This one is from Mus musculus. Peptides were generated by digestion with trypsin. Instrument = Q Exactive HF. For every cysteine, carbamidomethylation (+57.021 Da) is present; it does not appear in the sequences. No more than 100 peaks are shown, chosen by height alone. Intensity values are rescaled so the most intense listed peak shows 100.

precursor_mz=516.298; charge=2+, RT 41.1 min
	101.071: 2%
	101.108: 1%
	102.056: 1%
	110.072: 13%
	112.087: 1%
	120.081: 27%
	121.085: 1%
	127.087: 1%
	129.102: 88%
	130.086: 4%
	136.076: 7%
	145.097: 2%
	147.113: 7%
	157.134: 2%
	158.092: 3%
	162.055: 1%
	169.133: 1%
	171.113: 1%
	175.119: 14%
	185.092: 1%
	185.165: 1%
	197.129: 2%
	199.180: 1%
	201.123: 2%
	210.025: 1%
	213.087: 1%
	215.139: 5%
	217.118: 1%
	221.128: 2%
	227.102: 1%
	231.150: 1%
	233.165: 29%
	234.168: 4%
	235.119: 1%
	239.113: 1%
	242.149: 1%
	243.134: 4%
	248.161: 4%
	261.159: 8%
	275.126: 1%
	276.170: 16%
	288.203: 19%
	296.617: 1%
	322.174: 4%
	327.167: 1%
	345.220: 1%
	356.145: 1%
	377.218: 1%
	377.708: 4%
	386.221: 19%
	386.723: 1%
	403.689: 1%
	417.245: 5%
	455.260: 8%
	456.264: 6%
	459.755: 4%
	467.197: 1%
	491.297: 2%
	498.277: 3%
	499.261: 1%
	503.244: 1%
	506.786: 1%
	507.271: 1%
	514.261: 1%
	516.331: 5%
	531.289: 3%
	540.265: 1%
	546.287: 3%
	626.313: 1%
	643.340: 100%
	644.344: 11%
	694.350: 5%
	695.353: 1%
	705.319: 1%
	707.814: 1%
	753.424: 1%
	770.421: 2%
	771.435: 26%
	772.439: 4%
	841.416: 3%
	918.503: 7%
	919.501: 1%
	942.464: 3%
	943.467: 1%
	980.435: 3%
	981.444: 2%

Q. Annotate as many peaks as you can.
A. 175.119 y1 | 288.203 y2 | 417.245 y3 | 546.287 y4 | 643.340 y5 | 322.174 y5++ | 771.435 y6 | 386.221 y6++ | 918.503 y7 | 459.755 y7++ | 261.159 b2 | 158.092 y1-NH3 | 626.313 y5-NH3 | 753.424 y6-H2O | 377.218 y6-H2O++ | 377.708 y6-NH3++ | 233.165 a2 | 215.139 internal-EL-CO | 227.102 internal-PE | 243.134 internal-EL | 276.170 internal-FK | 356.145 internal-PEE | 101.108 imm. K | 102.056 imm. E | 112.087 imm. R-NH3 | 120.081 imm. F | 121.085 imm. F 13C | 234.168 a2 13C | 386.723 y6++ 13C | 644.344 y5 13C | 772.439 y6 13C | 919.501 y7 13C

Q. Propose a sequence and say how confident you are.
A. IFKPEELR [0.99]

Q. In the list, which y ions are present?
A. y1, y2, y3, y4, y5, y6 and y7.

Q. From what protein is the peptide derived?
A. Histone acetyltransferase p300 (Ep300, B2RWS6), residues 1047 to 1054; the same sequence is also encoded elsewhere (other genes: 2).

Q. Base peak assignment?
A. Peak at m/z 643.340, assigned y5: the last 5 residues (PEELR), charge 1+.

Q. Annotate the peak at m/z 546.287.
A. m/z 546.287: y4, the last 4 residues (EELR), charge 1+.